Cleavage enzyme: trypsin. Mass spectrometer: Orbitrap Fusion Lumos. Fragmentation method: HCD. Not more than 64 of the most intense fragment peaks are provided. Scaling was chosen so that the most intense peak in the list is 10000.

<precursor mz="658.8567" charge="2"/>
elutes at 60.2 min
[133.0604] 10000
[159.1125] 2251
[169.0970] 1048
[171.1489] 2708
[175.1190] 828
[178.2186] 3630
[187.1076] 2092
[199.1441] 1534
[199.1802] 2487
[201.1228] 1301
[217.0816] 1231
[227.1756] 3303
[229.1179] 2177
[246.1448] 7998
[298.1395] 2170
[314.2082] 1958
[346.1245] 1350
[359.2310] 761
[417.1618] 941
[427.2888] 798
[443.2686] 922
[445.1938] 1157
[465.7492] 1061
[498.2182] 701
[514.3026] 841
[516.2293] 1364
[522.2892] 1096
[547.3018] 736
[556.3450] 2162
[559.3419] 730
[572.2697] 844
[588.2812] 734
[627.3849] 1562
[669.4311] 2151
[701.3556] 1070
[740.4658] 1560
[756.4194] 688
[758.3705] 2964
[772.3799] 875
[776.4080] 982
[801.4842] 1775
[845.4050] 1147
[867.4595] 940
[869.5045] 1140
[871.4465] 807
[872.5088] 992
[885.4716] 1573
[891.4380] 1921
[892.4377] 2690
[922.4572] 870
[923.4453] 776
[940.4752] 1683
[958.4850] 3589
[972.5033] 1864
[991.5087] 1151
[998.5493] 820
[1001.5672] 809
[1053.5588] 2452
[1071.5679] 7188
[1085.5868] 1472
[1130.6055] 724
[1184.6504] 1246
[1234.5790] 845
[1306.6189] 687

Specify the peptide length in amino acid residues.
11 amino acid residues.

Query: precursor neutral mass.
The value is 1315.699 Da, the product of (m/z − 1.00728) and 2.

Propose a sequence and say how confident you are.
{"VSEEAK(+114.04)SILLN": "firm, 99%"}

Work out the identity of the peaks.
- y1, 133.0604
- y2, 246.1448
- y3, 359.2310
- y5, 559.3419
- y6, 801.4842
- y8, 1001.5672
- y9, 1130.6055
- b2, 187.1076
- b4, 445.1938
- b5, 516.2293
- b6, 758.3705
- b7, 845.4050
- b8, 958.4850
- b9, 1071.5679
- b10, 1184.6504
- y2-NH3, 229.1179
- b2-H2O, 169.0970
- b3-H2O, 298.1395
- b5-H2O, 498.2182
- b8-H2O, 940.4752
- b9-H2O, 1053.5588
- a2, 159.1125
- int IL-CO, 199.1802
- int SI, 201.1228
- int SE, 217.0816
- int IL, 227.1756
- int SIL, 314.2082
- int SEE, 346.1245
- int SEEA, 417.1618
- int SILL, 427.2888
- int K(+114.04)SIL, 556.3450
- int EEAK(+114.04), 572.2697

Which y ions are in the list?
y1, y2, y3, y5, y6, y8 and y9.

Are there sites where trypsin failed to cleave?
None present.

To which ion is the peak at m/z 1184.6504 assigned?
The peak at m/z 1184.6504 is assigned to b10, which represents the first 10 residues (VSEEAKSILL), charge 1+.